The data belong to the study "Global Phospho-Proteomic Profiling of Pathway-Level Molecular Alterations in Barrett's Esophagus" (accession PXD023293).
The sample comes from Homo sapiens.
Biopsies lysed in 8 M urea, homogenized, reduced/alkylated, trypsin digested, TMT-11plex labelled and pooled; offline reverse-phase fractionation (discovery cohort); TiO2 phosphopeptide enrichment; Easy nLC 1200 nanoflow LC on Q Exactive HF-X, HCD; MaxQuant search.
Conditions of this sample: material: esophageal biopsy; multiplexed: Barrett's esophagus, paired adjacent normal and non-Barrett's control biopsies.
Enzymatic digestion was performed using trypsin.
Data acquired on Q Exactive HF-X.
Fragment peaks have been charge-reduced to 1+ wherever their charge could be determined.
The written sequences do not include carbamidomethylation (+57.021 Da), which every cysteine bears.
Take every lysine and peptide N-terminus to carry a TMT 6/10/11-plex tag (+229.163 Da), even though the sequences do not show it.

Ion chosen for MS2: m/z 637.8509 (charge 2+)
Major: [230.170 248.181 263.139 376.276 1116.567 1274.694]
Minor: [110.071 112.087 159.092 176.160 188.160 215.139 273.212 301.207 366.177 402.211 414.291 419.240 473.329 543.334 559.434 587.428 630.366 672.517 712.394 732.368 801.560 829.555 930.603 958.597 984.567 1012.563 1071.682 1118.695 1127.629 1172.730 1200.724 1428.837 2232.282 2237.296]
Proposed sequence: ALESPERPF (99%)
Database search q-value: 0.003
Source protein: Phosphoglycerate kinase 1 (PGK1, P00558)
Peptide ends: one end was not made by the enzyme
Peak identities: 112.087 immonium R-NH3; 230.170 cleaved tag; 263.139 y2; 273.212 a1; 301.207 b1; 402.211 y3-NH3; 414.291 b2; 419.240 y3; 543.334 b3; 630.366 b4; 732.368 y6; 984.567 a7; 1012.563 b7; 1274.694 precursor